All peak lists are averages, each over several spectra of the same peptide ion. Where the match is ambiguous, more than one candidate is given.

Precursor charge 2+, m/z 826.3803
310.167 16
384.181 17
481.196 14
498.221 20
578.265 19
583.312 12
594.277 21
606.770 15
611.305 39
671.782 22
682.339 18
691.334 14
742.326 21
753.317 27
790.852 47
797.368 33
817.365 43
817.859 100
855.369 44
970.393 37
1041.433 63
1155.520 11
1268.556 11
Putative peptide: APTNNLADGGYHMYK (0.99)
PTMs: none; Molecular formula: C72H106N20O23S; Monoisotopic mass: 1650.7460 Da; Backbone bonds with an ion: 10 of 14; Residues whose order the peaks leave open: T3-N4, G9-Y11, H12-M13
Fragment assignments:
ion	m/z
y2	310.167
b4	384.181
b5-NH3	481.196
b5	498.221
y4	578.265
a6	583.312
b6-NH3	594.277
b6	611.305
b13++	671.782
b7	682.339
y13++	742.326
b14++	753.317
y14++	790.852
b8	797.368
p-H2O++	817.365
p-NH3++	817.859
y7	855.369
y8	970.393
y9	1041.433
y11	1268.556

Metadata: Sample origin: Zea mays. Fragmentation technique: CID.